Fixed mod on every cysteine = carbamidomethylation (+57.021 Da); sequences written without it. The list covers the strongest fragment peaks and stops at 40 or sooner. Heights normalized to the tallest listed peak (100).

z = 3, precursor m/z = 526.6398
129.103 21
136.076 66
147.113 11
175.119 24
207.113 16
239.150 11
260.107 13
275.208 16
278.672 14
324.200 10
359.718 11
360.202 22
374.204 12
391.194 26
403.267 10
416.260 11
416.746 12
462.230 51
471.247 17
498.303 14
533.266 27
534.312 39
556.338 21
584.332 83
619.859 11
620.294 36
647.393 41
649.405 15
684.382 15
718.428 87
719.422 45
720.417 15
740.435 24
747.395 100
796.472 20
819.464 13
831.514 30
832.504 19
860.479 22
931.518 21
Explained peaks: 147.113 (y1); 275.208 (y2); 403.267 (y3); 534.312 (y4); 647.393 (y5); 324.200 (y5 2+); 718.428 (y6); 359.718 (y6 2+); 831.514 (y7); 416.260 (y7 2+); 471.247 (b4); 584.332 (b5); 747.395 (b6); 374.204 (b6 2+); 860.479 (b7); 931.518 (b8); 129.103 (y1-H2O); 556.338 (a5); 260.107 (internal MQ); 136.076 (immonium Y)
Best candidate: GRAWLYLALMQKK, high, 99%
PTMs: none; Theoretical neutral mass: 1576.8912 Da; Share of listed intensity explained: 60%; Bond coverage: 9 of 12; Measured neutral mass: 1576.898 Da

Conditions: Sample species: Homo sapiens. Digestion: trypsin. Fragment ions were generated by HCD.